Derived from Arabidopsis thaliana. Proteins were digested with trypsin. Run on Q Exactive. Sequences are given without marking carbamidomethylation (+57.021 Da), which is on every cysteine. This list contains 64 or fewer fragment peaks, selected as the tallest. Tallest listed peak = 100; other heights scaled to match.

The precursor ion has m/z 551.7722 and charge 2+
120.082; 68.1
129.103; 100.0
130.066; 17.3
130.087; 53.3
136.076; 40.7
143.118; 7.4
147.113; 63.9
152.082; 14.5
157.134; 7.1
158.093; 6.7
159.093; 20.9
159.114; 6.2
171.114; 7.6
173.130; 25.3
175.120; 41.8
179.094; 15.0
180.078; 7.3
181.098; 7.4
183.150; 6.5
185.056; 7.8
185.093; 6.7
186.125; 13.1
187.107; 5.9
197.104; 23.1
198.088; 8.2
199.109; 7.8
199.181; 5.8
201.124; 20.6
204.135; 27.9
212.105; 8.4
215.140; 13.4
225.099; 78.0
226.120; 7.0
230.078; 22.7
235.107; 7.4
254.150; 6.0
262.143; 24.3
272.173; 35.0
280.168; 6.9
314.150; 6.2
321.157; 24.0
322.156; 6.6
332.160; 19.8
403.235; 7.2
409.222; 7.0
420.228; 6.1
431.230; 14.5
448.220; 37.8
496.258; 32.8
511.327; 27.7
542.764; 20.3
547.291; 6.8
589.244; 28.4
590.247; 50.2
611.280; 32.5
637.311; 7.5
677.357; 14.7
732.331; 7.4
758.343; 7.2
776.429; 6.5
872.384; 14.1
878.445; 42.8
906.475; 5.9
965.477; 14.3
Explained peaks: {"y1-H2O+": 129.10, "b2+": 225.10, "F immonium": 120.08, "y1+": 147.11, "y1-NH3+": 130.09, "y7+": 878.45, "y3+": 448.22, "y2+": 262.14, "a2+": 197.10, "W immonium": 159.09, "precursor-H2O++": 542.76, "internal PSF": 332.16, "internal PSFV": 431.23, "y8+": 965.48, "b6-H2O+": 637.31, "y4+": 547.29, "b3+": 322.16, "internal PSF-H2O": 314.15}
Call: HSPSFVWDK
Probability correct: 99%
Calculated monoisotopic mass: 1101.5243 Da
Error: +5.0 ppm
Intensity explained: 47%
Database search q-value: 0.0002
Precursor neutral mass: 1101.530 Da